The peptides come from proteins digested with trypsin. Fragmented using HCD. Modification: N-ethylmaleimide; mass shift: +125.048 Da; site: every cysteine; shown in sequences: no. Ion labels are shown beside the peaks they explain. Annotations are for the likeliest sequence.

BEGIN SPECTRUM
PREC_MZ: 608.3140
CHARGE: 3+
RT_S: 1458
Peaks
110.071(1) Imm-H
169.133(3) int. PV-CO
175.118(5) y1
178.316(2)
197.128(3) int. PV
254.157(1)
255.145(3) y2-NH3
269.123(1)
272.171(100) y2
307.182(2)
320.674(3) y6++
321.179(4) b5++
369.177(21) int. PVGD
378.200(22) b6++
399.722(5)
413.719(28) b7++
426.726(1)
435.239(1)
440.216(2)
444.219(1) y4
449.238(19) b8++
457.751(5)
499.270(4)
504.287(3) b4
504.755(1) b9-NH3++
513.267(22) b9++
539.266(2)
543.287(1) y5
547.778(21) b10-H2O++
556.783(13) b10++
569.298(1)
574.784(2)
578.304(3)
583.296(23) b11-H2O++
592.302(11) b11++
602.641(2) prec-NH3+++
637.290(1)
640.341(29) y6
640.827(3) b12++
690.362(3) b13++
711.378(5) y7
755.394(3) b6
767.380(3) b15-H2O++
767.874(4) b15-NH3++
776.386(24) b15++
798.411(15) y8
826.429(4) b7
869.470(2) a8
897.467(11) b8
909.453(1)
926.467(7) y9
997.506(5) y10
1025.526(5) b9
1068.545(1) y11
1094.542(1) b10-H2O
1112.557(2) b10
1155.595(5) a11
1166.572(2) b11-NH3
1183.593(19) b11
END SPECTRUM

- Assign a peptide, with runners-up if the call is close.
  1) LRAYHNAAQSAPVGDPR | near certain, 99%

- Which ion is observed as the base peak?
  The ion y2 accounts for m/z 272.171: the last 2 residues (PR), charge 1+.